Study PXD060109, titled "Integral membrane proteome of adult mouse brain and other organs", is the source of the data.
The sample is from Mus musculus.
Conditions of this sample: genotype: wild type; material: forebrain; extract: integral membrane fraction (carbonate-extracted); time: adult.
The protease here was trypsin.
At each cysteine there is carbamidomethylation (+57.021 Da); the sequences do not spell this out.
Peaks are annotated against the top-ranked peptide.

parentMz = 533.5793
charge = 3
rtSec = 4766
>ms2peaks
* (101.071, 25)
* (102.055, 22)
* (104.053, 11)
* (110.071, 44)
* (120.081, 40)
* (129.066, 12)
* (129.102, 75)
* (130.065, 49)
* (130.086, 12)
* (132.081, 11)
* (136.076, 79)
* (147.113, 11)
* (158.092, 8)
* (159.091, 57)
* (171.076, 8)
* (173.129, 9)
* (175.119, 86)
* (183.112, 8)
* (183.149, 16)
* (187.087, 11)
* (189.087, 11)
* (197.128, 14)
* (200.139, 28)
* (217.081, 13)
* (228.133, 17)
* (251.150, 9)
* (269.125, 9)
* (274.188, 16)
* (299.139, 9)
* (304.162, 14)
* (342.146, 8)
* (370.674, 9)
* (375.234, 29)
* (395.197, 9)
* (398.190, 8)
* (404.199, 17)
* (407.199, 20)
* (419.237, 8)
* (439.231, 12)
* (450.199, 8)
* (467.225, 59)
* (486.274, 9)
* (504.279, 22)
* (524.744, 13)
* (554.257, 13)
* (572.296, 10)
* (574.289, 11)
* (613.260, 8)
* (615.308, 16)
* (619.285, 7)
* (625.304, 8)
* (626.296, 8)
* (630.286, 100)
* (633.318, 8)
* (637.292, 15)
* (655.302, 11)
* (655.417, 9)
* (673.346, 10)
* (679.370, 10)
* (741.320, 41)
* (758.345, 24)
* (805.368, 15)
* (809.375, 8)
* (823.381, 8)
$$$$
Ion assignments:
175.119,y(1)
304.162,y(2)
630.286,y(4)
758.345,y(5)
217.081,b(2)
467.225,b(4)
554.257,b(5)
655.302,b(6)
158.092,y(1)-NH3
450.199,y(3)-NH3
613.260,y(4)-NH3
741.320,y(5)-NH3
370.674,y(5)-H2O++
637.292,b(6)-H2O
189.087,a(2)
439.231,a(4)
251.150,int. LH
101.071,imm. Q
102.055,imm. E
110.071,imm. H
136.076,imm. Y
159.091,imm. W
Candidate peptides: {"TDLHSTWQYYER": "99%"}
Modified residues: none
Calculated monoisotopic mass: 1597.7161 Da
Precursor error: -0.0 ppm
Explained intensity: 51%
Cleavages seen: 8 of 11
From protein: Potassium voltage-gated channel subfamily KQT member 2 (Kcnq2, Q9Z351)
Probable second peptide in the scan: NLKPIKPM[Oxidation]QFLGDEETVR (4+), giving b(2) 228.133, y(2) 274.188, y(3) 375.234, y(4) 504.279, y(5) 633.318, y(7) 805.368